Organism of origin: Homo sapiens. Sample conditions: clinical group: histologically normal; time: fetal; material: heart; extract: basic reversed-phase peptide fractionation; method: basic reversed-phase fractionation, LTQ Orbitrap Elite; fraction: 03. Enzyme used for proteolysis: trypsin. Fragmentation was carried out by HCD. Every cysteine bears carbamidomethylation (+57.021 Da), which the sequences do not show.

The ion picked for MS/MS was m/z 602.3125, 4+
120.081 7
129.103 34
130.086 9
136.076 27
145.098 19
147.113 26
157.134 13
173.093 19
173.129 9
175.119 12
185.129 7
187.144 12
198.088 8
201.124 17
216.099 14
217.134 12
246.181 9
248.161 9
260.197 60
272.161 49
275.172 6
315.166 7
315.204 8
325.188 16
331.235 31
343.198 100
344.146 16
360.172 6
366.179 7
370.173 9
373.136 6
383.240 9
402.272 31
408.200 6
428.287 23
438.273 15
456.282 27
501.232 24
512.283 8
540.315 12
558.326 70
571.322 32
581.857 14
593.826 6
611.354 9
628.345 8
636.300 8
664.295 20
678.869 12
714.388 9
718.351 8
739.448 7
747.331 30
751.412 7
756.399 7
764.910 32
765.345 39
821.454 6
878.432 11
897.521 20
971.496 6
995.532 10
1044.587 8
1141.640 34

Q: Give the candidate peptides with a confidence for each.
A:
* KDAGEYTITATNPFGTKVEHVK (99%)

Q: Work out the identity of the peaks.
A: 120.08 is F immonium, 129.10 is y1-18, 130.09 is y1-17, 136.08 is Y immonium, 147.11 is y1, 246.18 is y2, 315.17 is b3, 366.18 is VEH internal, 373.14 is DAGE internal, 383.24 is y3, 501.23 is b5, 512.28 is y4, 571.32 is y10^2+, 611.35 is y5, 628.35 is y11^2+, 636.30 is a6, 664.30 is b6, 678.87 is y12^2+, 714.39 is y13^2+, 739.45 is y6, 747.33 is b7-18, 756.40 is y14-17^2+, 764.91 is y14^2+, 765.35 is b7, 821.45 is y15^2+, 878.43 is b8, 897.52 is y8, 1044.59 is y9, 1141.64 is y10

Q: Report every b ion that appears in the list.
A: b3, b5, b6, b7 and b8.